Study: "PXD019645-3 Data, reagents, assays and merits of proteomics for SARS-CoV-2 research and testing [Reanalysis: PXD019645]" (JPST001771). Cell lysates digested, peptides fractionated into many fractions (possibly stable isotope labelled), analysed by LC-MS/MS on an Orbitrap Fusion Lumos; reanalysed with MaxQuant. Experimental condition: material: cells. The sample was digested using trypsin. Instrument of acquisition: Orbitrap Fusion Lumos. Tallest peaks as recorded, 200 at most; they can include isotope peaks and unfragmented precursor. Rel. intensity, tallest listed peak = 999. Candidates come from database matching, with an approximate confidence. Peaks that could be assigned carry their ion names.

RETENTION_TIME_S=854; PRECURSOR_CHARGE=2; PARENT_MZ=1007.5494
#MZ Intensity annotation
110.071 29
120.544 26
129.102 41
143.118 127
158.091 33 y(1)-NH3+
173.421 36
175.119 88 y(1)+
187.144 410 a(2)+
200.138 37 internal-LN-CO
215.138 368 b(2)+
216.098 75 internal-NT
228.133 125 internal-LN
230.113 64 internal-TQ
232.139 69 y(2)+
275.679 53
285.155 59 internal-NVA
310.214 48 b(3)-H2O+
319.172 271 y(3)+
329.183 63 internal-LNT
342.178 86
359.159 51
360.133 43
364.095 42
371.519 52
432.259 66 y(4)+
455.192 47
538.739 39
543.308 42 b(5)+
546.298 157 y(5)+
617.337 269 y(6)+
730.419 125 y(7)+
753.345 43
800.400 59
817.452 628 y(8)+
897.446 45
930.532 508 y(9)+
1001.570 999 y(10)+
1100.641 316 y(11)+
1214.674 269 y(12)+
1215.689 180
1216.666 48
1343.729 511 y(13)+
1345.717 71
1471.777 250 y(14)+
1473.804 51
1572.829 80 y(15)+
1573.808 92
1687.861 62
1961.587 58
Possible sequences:
  TLLNTQENVALSLANISGR: confident, 99%
PTMs: none | Elemental formula: C85H148N26O30 | Monoisotopic mass: 2013.0855 Da | Explained intensity: 81% | Precursor neutral mass: 2013.084 Da | Order taken from the database: T1-L2, L3-N4